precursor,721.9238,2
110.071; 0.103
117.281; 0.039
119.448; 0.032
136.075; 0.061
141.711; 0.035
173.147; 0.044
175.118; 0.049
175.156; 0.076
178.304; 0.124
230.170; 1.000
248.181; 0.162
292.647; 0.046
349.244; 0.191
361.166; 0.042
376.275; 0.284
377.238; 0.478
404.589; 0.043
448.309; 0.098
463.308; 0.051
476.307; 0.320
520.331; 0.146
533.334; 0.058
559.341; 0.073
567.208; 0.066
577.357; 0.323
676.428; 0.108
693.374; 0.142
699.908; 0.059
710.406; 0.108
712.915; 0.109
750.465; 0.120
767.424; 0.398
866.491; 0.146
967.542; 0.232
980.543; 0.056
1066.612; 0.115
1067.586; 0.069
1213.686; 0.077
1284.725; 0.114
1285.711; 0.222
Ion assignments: 230.170 [intact tag]; 349.244 [a1]; 376.275 [y1]; 377.238 [b1]; 448.309 [a2]; 463.308 [y2]; 476.307 [b2]; 520.331 [y3]; 559.341 [b3-H2O]; 577.357 [b3]; 676.428 [b4]; 693.374 [y4-NH3]; 710.406 [y4]; 712.915 [parent-H2O^2]; 767.424 [y5]; 866.491 [y6]; 967.542 [y7]; 980.543 [b7]; 1066.612 [y8]; 1067.586 [b8]
Assignment: [TMT6plex]-FVTVGW[Trp->Kynurenin]GSK[TMT6plex] (90%)
PTMs: a TMT 6/10/11-plex tag on the N-terminus, oxidation to kynurenine on W6 and a TMT 6/10/11-plex tag on K9; Chemical formula: C62[13C]8H109N13[15N]2O17; Calculated monoisotopic mass: 1441.8335 Da; Mass error: -0.3 ppm; Bond coverage: 8 of 8; Protein's organism: Mus musculus; Observed mass: 1441.833 Da

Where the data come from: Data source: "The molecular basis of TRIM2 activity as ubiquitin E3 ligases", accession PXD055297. Species listed for the study: Homo sapiens and Mus musculus. Sample conditions: method: TMT isobaric labelling, high pH reversed-phase fractionation, nanoLC-MS/MS DDA; fraction: fraction 7. The enzyme used for digestion was trypsin. Method used for fragmentation: HCD.